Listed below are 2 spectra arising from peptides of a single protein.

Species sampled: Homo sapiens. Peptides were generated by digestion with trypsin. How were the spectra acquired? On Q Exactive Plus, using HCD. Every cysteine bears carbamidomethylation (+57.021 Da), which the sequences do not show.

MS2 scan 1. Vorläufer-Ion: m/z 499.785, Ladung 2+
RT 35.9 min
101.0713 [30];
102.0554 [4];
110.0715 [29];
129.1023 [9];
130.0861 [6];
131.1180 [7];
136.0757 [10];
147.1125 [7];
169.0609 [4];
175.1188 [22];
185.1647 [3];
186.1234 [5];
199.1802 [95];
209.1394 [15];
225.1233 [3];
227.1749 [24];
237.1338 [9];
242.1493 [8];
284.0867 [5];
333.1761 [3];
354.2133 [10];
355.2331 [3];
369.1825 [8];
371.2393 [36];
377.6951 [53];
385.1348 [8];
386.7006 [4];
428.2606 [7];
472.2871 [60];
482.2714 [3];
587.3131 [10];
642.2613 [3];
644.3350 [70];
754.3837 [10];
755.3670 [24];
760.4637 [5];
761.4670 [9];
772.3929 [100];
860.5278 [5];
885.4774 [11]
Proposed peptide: LLQGDTPVR [confident, 99%]
Marked peaks:
101.0713 [30] immonium Q;
102.0554 [4] unassigned;
110.0715 [29] unassigned;
129.1023 [9] unassigned;
130.0861 [6] unassigned;
131.1180 [7] unassigned;
136.0757 [10] unassigned;
147.1125 [7] unassigned;
169.0609 [4] unassigned;
175.1188 [22] y1;
185.1647 [3] unassigned;
186.1234 [5] unassigned;
199.1802 [95] a2;
209.1394 [15] unassigned;
225.1233 [3] unassigned;
227.1749 [24] b2;
237.1338 [9] unassigned;
242.1493 [8] LQ internal;
284.0867 [5] unassigned;
333.1761 [3] unassigned;
354.2133 [10] y3-NH3;
355.2331 [3] b3;
369.1825 [8] unassigned;
371.2393 [36] y3;
377.6951 [53] y7-H2O²⁺;
385.1348 [8] unassigned;
386.7006 [4] y7²⁺;
428.2606 [7] unassigned;
472.2871 [60] y4;
482.2714 [3] unassigned;
587.3131 [10] y5;
642.2613 [3] unassigned;
644.3350 [70] y6;
754.3837 [10] y7-H2O;
755.3670 [24] y7-NH3;
760.4637 [5] unassigned;
761.4670 [9] unassigned;
772.3929 [100] y7;
860.5278 [5] unassigned;
885.4774 [11] y8

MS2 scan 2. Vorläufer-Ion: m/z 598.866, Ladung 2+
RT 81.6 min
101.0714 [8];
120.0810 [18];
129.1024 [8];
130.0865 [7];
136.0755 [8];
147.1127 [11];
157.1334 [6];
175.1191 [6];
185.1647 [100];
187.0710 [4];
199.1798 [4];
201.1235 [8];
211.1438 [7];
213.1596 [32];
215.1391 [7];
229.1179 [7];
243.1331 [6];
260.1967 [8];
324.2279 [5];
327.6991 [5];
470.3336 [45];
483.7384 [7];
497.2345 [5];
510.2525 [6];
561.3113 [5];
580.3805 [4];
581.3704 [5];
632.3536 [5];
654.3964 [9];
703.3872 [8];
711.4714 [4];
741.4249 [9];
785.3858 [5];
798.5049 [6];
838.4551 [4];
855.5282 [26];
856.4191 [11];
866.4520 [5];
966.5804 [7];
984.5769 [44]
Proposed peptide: VIEGSLQPIIK [confident, 99%]
Marked peaks:
101.0714 [8] immonium Q;
120.0810 [18] unassigned;
129.1024 [8] y1-H2O;
130.0865 [7] y1-NH3;
136.0755 [8] unassigned;
147.1127 [11] y1;
157.1334 [6] unassigned;
175.1191 [6] unassigned;
185.1647 [100] a2;
187.0710 [4] EG internal;
199.1798 [4] unassigned;
201.1235 [8] SL internal;
211.1438 [7] PI internal;
213.1596 [32] b2;
215.1391 [7] IE-CO internal;
229.1179 [7] unassigned;
243.1331 [6] IE internal;
260.1967 [8] y2;
324.2279 [5] PII internal;
327.6991 [5] unassigned;
470.3336 [45] y4;
483.7384 [7] unassigned;
497.2345 [5] unassigned;
510.2525 [6] unassigned;
561.3113 [5] unassigned;
580.3805 [4] unassigned;
581.3704 [5] y5-NH3;
632.3536 [5] unassigned;
654.3964 [9] unassigned;
703.3872 [8] unassigned;
711.4714 [4] y6;
741.4249 [9] unassigned;
785.3858 [5] unassigned;
798.5049 [6] y7;
838.4551 [4] unassigned;
855.5282 [26] y8;
856.4191 [11] unassigned;
866.4520 [5] unassigned;
966.5804 [7] unassigned;
984.5769 [44] y9

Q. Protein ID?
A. Periostin (POSTN, Q15063).

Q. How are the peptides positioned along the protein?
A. VIEGSLQPIIK (684-694), LLQGDTPVR (807-815).

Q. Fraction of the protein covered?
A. 20/836 residues (2%).